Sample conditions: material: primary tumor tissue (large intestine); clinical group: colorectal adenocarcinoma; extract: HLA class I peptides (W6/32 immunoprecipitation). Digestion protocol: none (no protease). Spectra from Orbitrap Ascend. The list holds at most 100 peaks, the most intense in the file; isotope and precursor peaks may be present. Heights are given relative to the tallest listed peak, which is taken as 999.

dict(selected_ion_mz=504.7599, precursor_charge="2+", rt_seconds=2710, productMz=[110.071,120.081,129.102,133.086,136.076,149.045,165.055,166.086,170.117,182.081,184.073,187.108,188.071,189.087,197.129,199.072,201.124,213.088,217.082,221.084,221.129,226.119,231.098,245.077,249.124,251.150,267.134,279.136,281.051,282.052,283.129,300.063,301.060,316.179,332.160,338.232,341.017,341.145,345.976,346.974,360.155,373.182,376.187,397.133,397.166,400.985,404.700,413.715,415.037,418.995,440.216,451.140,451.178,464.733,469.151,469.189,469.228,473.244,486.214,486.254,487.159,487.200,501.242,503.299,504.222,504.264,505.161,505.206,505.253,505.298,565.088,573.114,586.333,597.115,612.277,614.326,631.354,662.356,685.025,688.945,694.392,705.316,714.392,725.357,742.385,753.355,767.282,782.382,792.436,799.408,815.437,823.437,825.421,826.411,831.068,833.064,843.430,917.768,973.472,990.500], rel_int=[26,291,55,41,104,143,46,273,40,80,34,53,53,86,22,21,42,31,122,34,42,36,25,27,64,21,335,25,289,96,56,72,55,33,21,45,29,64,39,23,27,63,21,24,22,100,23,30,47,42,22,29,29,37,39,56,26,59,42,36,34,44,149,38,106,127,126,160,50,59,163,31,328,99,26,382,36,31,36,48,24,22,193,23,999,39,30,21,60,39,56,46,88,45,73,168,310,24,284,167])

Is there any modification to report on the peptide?
No, nothing to report.

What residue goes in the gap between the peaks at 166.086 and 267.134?
Between the peaks lies a gap of 101.048, matching threonine (T), for which the residue mass is 101.048.

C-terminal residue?
F, that is, phenylalanine.

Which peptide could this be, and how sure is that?
  SERQLQTF (confidence 0.99)

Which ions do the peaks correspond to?
166.086,y1
267.134,y2
792.436,y6
217.082,b2
373.182,b3
501.242,b4
614.326,b5
742.385,b6
843.430,b7
249.124,y2-H2O
199.072,b2-H2O
725.357,b6-NH3
825.421,b7-H2O
826.411,b7-NH3
189.087,a2
473.244,a4
586.333,a5
714.392,a6
815.437,a7
120.081,F immonium

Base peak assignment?
m/z 742.385: b6, the first 6 residues (SERQLQ), charge 1+.